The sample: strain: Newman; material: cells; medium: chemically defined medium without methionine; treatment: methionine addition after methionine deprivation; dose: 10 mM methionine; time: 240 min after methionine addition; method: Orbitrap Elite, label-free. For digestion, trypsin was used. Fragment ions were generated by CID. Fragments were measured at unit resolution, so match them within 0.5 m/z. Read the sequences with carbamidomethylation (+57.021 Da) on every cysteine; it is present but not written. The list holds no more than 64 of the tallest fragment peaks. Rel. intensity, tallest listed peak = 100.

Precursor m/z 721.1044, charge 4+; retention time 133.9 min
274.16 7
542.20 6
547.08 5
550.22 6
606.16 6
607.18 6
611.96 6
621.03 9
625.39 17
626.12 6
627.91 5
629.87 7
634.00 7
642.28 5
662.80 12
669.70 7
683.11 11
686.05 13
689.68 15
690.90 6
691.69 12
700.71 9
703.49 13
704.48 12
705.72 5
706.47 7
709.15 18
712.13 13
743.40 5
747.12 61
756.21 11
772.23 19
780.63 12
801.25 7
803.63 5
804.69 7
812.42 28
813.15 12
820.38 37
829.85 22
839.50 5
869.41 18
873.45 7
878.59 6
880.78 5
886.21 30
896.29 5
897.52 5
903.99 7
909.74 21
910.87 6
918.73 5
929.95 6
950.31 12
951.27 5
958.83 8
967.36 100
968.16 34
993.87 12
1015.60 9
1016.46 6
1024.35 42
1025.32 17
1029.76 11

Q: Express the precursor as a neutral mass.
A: It is 2880.388 Da, since (m/z − 1.00728) × 4 gives that value.

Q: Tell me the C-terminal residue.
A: It is arginine (R).

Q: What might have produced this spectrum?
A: EFFGSSQLSQFMDQANPLAELTHKR
Confidence in the match: 0.99
Close rivals: none found

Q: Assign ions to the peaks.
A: {"b5-18": 550.22, "y11(2+)": 625.39, "y17(3+)": 662.80, "y12(2+)": 689.68, "y18(3+)": 700.71, "y13(2+)": 747.12, "y20(3+)": 772.23, "y14(2+)": 812.42, "y22(3+)": 820.38, "y23(3+)": 869.41, "y15(2+)": 886.21, "b8": 896.29, "b16(2+)": 909.74, "y16(2+)": 950.31, "y8": 967.36, "y8 iso1": 968.16, "y17(2+)": 993.87}